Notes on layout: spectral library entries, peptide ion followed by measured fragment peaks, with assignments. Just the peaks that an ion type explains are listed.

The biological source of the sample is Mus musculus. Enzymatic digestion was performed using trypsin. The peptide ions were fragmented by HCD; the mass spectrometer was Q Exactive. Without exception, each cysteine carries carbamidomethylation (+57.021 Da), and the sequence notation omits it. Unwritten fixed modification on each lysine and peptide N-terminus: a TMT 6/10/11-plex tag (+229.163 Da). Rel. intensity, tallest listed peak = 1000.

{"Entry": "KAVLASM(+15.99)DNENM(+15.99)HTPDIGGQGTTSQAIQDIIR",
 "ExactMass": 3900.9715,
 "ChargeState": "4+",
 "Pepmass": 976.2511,
 "peak_list": [[101.072,129,"immonium Q"],[110.072,962,"immonium H"],[175.119,486,"y1"],[185.092,107,"internal PD-CO"],[213.087,344,"internal PD"],[216.098,107,"internal SQ"],[221.104,85,"internal HT-H2O"],[230.170,397,"whole tag"],[239.114,179,"internal HT"],[244.093,166,"internal NE"],[271.177,82,"y2-NH3"],[287.135,78,"internal QGT"],[288.204,149,"y2"],[294.218,177,"b1^2"],[329.736,495,"b2^2"],[357.177,140,"internal IQD"],[379.271,1000,"b3^2"],[401.288,664,"y3"],[435.813,775,"b4^2"],[471.332,711,"b5^2"],[505.842,138,"b6-H2O^2"],[514.848,460,"b6^2"],[516.315,251,"y4"],[587.427,247,"b1"],[588.369,119,"b7^2"],[627.347,101,"y5-NH3"],[644.373,516,"y5"],[645.879,364,"b8^2"],[658.466,165,"b2"],[702.899,98,"b9^2"],[703.402,141,"b9^2+i"],[757.457,417,"y6"],[757.534,183,"b3"],[767.421,168,"b10^2"],[824.444,234,"b11^2"],[824.945,287,"b11^2+i"],[828.494,664,"y7"],[870.621,230,"b4"],[897.960,95,"b12^2"],[939.527,199,"y8-NH3"],[941.654,267,"b5"],[956.555,190,"y8"],[1043.586,371,"y9"],[1144.632,323,"y10"],[1302.704,241,"y12"],[1544.806,120,"y15"],[1545.807,153,"y15+i"]]}
ID confidence: 0.99

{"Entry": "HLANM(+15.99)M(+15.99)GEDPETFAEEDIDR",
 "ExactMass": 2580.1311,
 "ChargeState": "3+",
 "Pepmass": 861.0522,
 "peak_list": [[102.056,66,"immonium E"],[110.072,64,"immonium H"],[112.087,54,"immonium R-NH3"],[120.081,129,"immonium F"],[158.092,107,"y1-NH3"],[175.119,894,"y1"],[185.092,84,"internal DP-CO"],[187.072,55,"internal GE"],[199.108,245,"internal PE-CO"],[201.088,47,"internal AE"],[205.064,87,"internal M(+15.99)G"],[213.087,141,"internal DP"],[227.103,364,"internal PE"],[230.171,714,"whole tag"],[240.661,103,"b2^2"],[245.077,57,"internal ED"],[262.086,60,"internal NM(+15.99)"],[273.119,65,"y2-NH3"],[276.180,92,"b3^2"],[290.146,99,"y2"],[295.078,63,"internal M(+15.99)M(+15.99)"],[310.140,231,"internal PET-H2O"],[328.151,171,"internal PET"],[333.201,818,"b4^2"],[334.108,58,"internal M(+15.99)GE"],[339.235,275,"a1"],[367.230,1000,"b1"],[397.714,78,"b5-H2O^2"],[398.205,114,"b5-NH3^2"],[403.231,425,"y3"],[406.718,722,"b5^2"],[449.134,65,"internal M(+15.99)GED"],[452.319,112,"a2"],[480.238,120,"b6^2"],[480.314,646,"b2"],[508.746,86,"b7^2"],[518.258,226,"y4"],[551.351,552,"b3"],[630.780,69,"b9^2"],[637.401,54,"a4"],[647.300,193,"y5"],[665.394,693,"b4"],[748.432,145,"b5-CH4SO"],[758.332,54,"y6-H2O"],[776.342,174,"y6"],[812.425,84,"b5"],[847.381,371,"y7"],[994.448,222,"y8"],[1095.494,229,"y9"],[1196.559,74,"b9-CH4SO"],[1197.561,77,"b9-CH4SO+i"],[1206.528,53,"y10-H2O"],[1224.538,49,"y10"],[1321.591,291,"y11"]]}
ID confidence: 0.99